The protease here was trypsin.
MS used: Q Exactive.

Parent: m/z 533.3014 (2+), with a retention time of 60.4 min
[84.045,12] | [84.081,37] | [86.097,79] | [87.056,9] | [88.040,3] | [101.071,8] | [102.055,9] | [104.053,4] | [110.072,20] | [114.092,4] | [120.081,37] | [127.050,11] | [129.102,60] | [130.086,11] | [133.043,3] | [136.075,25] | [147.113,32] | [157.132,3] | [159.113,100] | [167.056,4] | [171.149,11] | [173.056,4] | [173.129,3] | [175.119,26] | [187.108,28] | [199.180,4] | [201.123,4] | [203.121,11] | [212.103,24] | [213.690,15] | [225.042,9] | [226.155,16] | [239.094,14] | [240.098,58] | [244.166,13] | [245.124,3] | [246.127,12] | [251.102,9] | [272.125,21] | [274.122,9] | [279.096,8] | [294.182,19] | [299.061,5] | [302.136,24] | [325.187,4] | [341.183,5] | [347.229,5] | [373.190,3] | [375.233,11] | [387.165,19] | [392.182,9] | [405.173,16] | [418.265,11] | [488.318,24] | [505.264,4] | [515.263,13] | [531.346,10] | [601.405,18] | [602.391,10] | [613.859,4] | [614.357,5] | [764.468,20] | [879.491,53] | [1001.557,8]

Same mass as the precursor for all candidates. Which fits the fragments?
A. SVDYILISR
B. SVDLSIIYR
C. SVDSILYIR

A, that is, SVDYILISR. Matched fragment ions of the b and y series: 8 for A, 5 for B and 5 for C.

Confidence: 99%
Peak annotations:
imm(L/I) 86.097
imm(D) 88.040
imm(Y) 136.075
a2 159.113
y1 175.119
b2 187.108
y2-NH3 245.124
b3 302.136
y3 375.233
DYI internal 392.182
y4 488.318
DYIL internal 505.264
y5 601.405
y6 764.468
y7 879.491